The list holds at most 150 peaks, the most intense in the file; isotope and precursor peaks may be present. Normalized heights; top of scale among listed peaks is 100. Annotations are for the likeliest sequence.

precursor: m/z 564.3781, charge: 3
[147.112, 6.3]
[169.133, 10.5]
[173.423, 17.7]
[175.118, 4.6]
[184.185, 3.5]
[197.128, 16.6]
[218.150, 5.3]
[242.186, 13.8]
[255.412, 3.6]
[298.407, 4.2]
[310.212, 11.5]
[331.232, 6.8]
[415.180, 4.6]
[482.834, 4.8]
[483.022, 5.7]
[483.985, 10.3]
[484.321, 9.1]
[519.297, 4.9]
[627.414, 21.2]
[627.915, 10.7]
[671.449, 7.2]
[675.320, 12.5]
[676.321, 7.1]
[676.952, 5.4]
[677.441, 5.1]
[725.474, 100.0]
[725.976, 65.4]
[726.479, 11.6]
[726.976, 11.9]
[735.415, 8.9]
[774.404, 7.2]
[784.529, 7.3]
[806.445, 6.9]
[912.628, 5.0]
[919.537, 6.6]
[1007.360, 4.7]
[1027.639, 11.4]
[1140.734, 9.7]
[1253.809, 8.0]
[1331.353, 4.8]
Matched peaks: 147.112 y1+ +K, 218.150 y2+ +A, 331.232 y3+ +L, 671.449 y6+ +LQV, 784.529 y7+ +L, 912.628 y8+ +K, 1027.639 y9+ +D, 1140.734 y10+ +L, 1253.809 y11+ +I, 627.414 y11++, 676.952 y12++ +V, 725.474 y13++ +P, 483.985 y13+++, 242.186 b2+ +LK, 169.133 int(PV-CO), 197.128 int(PV), 310.212 int(PVI), 484.321 y13+++ 13C, 627.915 y11++ 13C, 725.976 y13++ 13C, 726.479 y13++ 13C2, 726.976 y13++ 13C3
Proposed peptide: LKPVILDKLLQVLAK
Est. probability: 99%
PTMs: none; Molecular formula: C81H147N19O19; Explained intensity: 76%; Organism: [Clostridium] asparagiforme; Neutral mass: 1690.112 Da

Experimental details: Experimental condition: material: cell lysate; treatment: vehicle (DMSO); time: 4 h. The enzyme used for digestion was trypsin. Instrument of acquisition: Orbitrap Fusion.